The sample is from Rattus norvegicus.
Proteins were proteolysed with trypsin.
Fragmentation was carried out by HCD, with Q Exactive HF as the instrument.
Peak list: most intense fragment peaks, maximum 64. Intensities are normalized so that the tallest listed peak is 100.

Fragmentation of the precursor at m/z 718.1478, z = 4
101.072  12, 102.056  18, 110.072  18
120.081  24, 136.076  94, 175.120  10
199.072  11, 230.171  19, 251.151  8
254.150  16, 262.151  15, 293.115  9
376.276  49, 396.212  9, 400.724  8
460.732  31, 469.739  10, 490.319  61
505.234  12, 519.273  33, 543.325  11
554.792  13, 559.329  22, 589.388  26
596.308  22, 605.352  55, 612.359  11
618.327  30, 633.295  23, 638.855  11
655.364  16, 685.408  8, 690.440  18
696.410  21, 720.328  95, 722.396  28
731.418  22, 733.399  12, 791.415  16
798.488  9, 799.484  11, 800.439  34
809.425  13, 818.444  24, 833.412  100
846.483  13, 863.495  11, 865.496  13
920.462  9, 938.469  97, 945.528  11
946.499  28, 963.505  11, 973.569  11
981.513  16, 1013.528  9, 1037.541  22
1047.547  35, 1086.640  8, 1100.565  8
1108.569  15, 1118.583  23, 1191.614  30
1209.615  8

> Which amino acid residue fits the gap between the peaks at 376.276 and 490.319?
Here the gap is 114.043, a match for asparagine (N) with its residue mass of 114.043.

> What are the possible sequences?
[TMT6plex]-TESALSYYEFLLHIQQQVNK[TMT6plex]
Match probability: 99%

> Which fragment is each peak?
Q immonium (101.072) | E immonium (102.056) | H immonium (110.072) | F immonium (120.081) | Y immonium (136.076) | cleaved tag (230.171) | y1 (376.276) | y2 (490.319) | y3 (589.388) | y8++ (612.359) | b4 (618.327) | b5 (731.418) | b6-H2O (800.439) | b6 (818.444) | y12++ (863.495) | b7-H2O (963.505) | y6 (973.569) | b7 (981.513) | y7 (1086.640)

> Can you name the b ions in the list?
b4, b5, b6 and b7.

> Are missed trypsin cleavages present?
No site was missed.

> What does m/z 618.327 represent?
At m/z 618.327 the ion is b4, which denotes the first 4 residues (TESA), charge 1+.